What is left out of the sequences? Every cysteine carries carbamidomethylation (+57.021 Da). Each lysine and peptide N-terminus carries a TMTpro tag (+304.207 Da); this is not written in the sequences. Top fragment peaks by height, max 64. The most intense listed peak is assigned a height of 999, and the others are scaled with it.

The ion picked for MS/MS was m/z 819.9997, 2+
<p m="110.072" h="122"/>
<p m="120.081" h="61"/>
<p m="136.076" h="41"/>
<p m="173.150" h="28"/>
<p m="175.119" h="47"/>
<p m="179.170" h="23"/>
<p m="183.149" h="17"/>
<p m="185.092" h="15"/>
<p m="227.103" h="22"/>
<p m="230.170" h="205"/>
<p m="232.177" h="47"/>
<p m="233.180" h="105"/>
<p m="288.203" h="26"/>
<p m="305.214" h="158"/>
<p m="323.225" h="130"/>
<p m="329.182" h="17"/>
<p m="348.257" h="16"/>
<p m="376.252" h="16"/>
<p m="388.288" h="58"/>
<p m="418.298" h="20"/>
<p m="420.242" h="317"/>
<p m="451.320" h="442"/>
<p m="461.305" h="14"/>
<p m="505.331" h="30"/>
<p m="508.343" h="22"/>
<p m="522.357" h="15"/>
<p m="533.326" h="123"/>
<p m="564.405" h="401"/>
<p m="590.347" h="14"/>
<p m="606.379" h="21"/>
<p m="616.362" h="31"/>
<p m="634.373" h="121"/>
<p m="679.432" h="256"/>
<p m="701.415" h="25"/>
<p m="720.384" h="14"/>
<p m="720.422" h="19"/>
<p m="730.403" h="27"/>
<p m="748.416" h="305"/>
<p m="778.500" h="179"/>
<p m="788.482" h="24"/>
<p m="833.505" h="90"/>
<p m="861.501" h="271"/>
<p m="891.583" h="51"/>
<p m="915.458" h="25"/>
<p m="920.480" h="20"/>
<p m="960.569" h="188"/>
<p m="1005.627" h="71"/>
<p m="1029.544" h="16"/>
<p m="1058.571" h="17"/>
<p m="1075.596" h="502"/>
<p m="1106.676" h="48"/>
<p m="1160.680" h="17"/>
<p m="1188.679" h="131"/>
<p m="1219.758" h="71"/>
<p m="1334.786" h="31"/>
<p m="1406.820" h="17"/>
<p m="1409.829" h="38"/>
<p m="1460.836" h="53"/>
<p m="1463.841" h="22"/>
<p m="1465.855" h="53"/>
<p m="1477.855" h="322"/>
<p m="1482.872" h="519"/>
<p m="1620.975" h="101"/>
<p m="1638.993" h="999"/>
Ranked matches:
1. DLTNIVDIK - 0.99
Molecular formula: C61[13C]14H129N13[15N]4O22
Calculated mass: 1637.9849 Da
Precursor mass error: -0.0 ppm
Matched intensity: 68%
Protein: RCR-type E3 ubiquitin transferase (MYCBP2, A0A9F5IT34)
Measured neutral mass: 1637.985 Da
Peak identities: 451.32 y1, 564.41 y2, 679.43 y3, 778.50 y4, 891.58 y5, 1005.63 y6, 1106.68 y7, 1219.76 y8, 420.24 b1, 533.33 b2, 634.37 b3, 748.42 b4, 861.50 b5, 960.57 b6, 1075.60 b7, 1188.68 b8, 616.36 b3-H2O, 730.40 b4-H2O, 1058.57 b7-NH3, 505.33 a2, 606.38 a3, 720.42 a4, 833.51 a5, 1160.68 a8, 1638.99 p, 329.18 int. LTN, 305.21 tag ion

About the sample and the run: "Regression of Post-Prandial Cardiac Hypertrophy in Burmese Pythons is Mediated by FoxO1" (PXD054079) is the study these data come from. The biological material was derived from Python bivittatus. Sample details: material: heart ventricle tissue; mixed: pooled feeding timepoints (TMT multiplex). Proteins were digested with trypsin. Spectra from Q Exactive HF-X. Charge deconvolution was applied to those fragments whose charge was readable.